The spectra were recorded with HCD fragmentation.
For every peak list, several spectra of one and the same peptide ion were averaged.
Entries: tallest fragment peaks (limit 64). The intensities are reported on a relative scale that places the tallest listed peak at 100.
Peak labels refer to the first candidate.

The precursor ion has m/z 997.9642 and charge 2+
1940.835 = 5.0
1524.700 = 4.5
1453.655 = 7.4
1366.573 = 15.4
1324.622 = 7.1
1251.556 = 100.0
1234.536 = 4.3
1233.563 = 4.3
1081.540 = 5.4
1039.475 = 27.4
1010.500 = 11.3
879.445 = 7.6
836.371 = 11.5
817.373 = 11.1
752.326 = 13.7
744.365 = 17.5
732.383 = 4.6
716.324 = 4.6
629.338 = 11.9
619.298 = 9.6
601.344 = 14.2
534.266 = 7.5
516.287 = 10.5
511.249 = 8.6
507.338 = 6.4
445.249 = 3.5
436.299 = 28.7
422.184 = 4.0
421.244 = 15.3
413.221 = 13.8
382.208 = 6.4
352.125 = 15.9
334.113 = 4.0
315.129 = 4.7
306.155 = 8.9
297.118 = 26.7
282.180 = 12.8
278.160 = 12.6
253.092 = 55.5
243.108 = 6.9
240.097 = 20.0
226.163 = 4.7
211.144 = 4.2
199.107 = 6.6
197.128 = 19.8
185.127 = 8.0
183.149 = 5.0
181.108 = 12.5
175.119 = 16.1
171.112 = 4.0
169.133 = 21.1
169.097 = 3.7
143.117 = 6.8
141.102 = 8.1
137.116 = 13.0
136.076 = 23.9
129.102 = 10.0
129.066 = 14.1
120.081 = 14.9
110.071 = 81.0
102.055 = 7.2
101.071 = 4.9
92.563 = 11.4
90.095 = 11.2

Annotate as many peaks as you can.
y1	175.12
y4	445.25
y5	516.29
y6	619.30
y7	732.38
y8	879.45
y9	1039.48
y11	1251.56
y12	1366.57
y13++	752.33
y15++	836.37
b4	421.24
b6	629.34
b7	744.37
y11-NH3	1234.54
a6	601.34
int AG-CO	101.07
int AG	129.07
int PA-CO	141.10
int PA	169.10
int LP-CO	183.15
int LP	211.14
int AGN	243.11
int HD	253.09
int LPA	282.18
int PAH	306.16
imm. H	110.07
imm. F	120.08

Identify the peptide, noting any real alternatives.
Q[Gln->pyro-Glu]VLPAHDPDC[Carbamidomethyl]FLCAGNVR (confidence 0.99)

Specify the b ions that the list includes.
b4, b6 and b7.

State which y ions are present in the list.
y1, y4, y5, y6, y7, y8, y9, y11, y12, y13 and y15.

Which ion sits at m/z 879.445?
At m/z 879.445 the ion is y8, which denotes the last 8 residues (FLCAGNVR), charge 1+.